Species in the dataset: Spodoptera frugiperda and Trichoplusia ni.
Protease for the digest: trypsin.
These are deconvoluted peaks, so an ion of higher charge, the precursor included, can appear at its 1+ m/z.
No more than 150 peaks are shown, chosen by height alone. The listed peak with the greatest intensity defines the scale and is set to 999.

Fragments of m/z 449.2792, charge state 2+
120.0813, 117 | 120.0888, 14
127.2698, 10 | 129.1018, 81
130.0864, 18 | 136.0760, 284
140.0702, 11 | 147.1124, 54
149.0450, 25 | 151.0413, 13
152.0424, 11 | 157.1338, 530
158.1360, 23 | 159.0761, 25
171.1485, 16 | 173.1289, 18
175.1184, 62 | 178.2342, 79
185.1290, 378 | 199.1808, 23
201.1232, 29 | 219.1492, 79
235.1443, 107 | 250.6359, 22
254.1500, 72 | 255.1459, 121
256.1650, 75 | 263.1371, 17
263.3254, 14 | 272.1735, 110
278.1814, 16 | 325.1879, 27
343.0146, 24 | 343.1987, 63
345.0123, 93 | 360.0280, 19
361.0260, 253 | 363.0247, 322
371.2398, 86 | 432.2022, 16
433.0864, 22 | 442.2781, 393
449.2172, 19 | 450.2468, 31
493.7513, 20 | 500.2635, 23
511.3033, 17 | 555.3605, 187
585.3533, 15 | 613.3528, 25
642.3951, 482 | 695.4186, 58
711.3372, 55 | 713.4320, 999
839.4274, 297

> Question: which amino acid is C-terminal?
Arginine, symbol R.

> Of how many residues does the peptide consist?
Residues: 9.

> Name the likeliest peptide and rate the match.
ALASLAVPR, probability 0.99

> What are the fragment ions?
157.1338 = a2; 158.1360 = a2 isotope; 159.0761 = int. AS; 173.1289 = int. SL-CO; 175.1184 = y1; 185.1290 = b2; 201.1232 = int. SL; 255.1459 = y2-NH3; 256.1650 = b3; 272.1735 = y2; 278.1814 = y5++; 325.1879 = b4-H2O; 343.1987 = b4; 371.2398 = y3; 442.2781 = y4; 555.3605 = y5; 642.3951 = y6; 695.4186 = y7-H2O; 713.4320 = y7

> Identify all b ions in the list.
b2, b3 and b4.